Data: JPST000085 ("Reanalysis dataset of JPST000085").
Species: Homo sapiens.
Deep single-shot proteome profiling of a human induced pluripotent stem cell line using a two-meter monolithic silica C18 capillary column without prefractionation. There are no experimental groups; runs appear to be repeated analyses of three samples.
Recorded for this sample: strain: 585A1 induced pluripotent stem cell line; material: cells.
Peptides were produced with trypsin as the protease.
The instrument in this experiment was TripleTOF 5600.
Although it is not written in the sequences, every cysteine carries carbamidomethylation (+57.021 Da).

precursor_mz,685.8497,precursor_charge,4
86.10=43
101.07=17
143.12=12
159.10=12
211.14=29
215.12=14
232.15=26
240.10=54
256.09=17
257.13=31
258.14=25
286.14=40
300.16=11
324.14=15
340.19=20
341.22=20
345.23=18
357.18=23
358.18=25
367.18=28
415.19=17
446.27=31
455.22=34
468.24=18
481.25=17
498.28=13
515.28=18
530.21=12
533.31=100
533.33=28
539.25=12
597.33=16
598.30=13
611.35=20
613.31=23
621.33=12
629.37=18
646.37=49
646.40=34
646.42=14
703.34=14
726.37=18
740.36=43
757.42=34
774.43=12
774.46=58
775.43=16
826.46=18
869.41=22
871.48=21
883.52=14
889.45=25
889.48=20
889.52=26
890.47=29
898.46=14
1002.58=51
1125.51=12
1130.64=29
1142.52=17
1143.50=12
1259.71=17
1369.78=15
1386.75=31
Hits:
* DGLEDPLEDTGLVQQQLDQLSTIGR, probable
Modified residues: none; Elemental formula: C115H190N32O45; Precursor error: +4.9 ppm; Cleavages seen: 15 of 24; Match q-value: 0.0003; From protein: Exportin-7 (XPO7, Q9UIA9); Position in protein: 427-451; Taxon: Homo sapiens; Observed mass: 2739.370 Da
Fragment ions:
y5 533.31
y7 774.46
y9 1002.58
b7 740.36
immonium L/I 86.10
b3 286.14
y7-NH3 757.42
y6 646.40
internal LEDP 455.22
y4 446.27
y12 1386.75
y10 1130.64
y2 232.15
a3 258.14
b8 869.41
y8-H2O 871.48
y8 889.48
internal LVQ 341.22
internal PLE 340.19
y6-NH3 629.37
b4 415.19
b11 1142.52
immonium Q 101.07
y2-NH3 215.12
y11-NH3++ 621.33
b5 530.21